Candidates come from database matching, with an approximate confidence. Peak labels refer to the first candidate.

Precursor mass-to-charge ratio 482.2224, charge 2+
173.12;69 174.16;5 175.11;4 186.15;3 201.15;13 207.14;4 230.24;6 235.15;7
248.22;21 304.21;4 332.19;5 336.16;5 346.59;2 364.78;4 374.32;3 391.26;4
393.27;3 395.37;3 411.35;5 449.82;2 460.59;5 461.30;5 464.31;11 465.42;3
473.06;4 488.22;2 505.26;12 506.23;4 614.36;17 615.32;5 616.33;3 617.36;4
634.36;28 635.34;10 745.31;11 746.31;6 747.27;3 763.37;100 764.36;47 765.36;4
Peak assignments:
  175.11 y1
  304.21 y2
  391.26 y3
  505.26 y4
  634.36 y5
  763.37 y6
  201.15 b2
  488.22 y4-NH3
  617.36 y5-NH3
  745.31 y6-H2O
  173.12 a2
  506.23 y4 isotope
  635.34 y5 isotope
  764.36 y6 isotope
Putative peptide: SIEENSER (prob. 0.99)
Mods: none | Molecular formula: C37H62N12O18 | Calculated mass: 962.4305 Da | Mass error: -0.3 ppm | Matched intensity: 69% | Bond coverage: 6 of 7 | Neutral mass: 962.430 Da | Residues whose order the peaks leave open: S1-I2

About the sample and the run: Sample conditions: organism: enrichment culture (Acetobacterium wieringae and Comamonas sp.); material: cells; medium: H2/bicarbonate minimal medium; treatment: isoprene; time: 10 days. For digestion, trypsin was used. The spectra come from Orbitrap Fusion Lumos, and fragmentation was by HCD. Fragment tolerance: 0.5 m/z.